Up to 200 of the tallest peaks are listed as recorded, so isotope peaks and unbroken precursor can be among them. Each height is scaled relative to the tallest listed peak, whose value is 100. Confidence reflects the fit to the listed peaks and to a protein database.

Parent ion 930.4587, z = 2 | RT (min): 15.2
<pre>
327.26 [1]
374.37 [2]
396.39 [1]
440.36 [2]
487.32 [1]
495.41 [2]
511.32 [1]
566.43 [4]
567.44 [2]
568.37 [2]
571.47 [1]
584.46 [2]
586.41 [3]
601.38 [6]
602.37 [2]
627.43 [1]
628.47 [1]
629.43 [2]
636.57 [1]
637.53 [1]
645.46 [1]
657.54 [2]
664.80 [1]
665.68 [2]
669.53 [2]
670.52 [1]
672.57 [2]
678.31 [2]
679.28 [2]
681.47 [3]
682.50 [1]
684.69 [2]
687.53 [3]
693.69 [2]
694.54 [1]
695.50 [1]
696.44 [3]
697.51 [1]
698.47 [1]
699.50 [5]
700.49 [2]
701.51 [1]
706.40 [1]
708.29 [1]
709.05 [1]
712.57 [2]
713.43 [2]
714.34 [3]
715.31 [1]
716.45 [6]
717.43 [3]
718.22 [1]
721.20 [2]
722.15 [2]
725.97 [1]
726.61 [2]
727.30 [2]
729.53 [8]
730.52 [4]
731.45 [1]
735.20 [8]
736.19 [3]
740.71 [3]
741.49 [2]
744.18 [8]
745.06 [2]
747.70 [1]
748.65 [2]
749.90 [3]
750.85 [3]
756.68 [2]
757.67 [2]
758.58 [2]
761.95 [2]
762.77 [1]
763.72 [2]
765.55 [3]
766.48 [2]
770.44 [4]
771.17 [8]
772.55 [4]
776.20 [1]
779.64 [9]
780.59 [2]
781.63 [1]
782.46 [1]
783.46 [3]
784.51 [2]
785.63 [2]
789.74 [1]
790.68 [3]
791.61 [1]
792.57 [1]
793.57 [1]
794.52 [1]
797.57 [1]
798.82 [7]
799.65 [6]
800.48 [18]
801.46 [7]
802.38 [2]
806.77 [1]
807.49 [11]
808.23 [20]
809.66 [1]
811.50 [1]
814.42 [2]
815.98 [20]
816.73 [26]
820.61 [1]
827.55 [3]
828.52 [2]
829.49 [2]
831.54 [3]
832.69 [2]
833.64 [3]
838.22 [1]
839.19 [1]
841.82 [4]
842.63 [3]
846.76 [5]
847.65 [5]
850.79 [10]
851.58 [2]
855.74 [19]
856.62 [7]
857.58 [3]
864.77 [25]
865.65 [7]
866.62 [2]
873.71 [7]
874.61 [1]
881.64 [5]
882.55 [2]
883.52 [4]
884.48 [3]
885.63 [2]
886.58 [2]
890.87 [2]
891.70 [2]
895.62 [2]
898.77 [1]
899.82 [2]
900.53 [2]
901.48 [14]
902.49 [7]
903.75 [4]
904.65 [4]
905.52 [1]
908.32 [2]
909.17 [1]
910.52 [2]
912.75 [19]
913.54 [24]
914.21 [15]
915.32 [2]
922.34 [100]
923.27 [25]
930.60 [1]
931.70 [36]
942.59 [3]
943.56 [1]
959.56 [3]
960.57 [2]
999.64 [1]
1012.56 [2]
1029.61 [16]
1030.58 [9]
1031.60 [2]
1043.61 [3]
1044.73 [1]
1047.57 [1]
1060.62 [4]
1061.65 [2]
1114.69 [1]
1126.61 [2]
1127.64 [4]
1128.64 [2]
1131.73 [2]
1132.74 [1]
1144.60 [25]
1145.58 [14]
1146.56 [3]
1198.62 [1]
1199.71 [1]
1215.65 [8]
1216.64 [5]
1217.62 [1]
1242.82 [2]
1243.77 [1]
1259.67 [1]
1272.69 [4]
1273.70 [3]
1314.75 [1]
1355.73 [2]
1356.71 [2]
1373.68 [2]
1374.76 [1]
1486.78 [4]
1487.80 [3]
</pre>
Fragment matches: 716.45 -> y8+; 831.54 -> y9+ +D; 959.56 -> y10+ +K; 1060.62 -> y11+ +T; 566.43 -> y12++ +A; 815.98 -> y16++; 601.38 -> b5+; 729.53 -> b6+ +Q; 800.48 -> b7+ +A; 901.48 -> b8+ +T; 1029.61 -> b9+ +K; 1144.60 -> b10+ +D; 1215.65 -> b11+ +A; 1272.69 -> b12+ +G; 1373.68 -> b13+ +T; 1486.78 -> b14+ +I; 744.18 -> b14++; 779.64 -> b15++ +A; 808.23 -> b16++ +G; 814.42 -> y9-NH3+; 942.59 -> y10-NH3+; 1043.61 -> y11-NH3+; 783.46 -> b7-NH3+; 883.52 -> b8-H2O+; 1126.61 -> b10-H2O+; 1127.64 -> b10-NH3+; 1355.73 -> b13-H2O+; 864.77 -> b17++ or y17-H2O++; 922.34 -> precursor-NH3++; 602.37 -> b5+ isotope; 717.43 -> y8+ isotope; 730.52 -> b6+ isotope; 784.51 -> b7-NH3+ isotope; 801.46 -> b7+ isotope; 902.49 -> b8+ isotope; 943.56 -> y10-NH3+ isotope; 960.57 -> y10+ isotope; 1030.58 -> b9+ isotope; 1044.73 -> y11-NH3+ isotope; 1061.65 -> y11+ isotope; 1128.64 -> b10-NH3+ isotope; 1145.58 -> b10+ isotope; 1216.64 -> b11+ isotope; 1273.70 -> b12+ isotope; 1374.76 -> b13+ isotope; 1487.80 -> b14+ isotope
Assignment: NDSQRQATKDAGTIAGLN (prob. 0.99)
Matched intensity: 44%
Cleavages seen: 13 of 17
Neutral mass: 1858.903 Da

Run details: The material is from Homo sapiens. The sample: strain: MCF-10A; material: cells, GFP-CELF1 immunoprecipitate gel band; genotype: overexpression of GFP-tagged wild-type CELF1; extract: chymotrypsin digest. Cleaved with chymotrypsin. Spectra were recorded on Orbitrap Fusion Lumos using CID fragmentation. Fragment masses are of low resolution, good to about 0.5 m/z.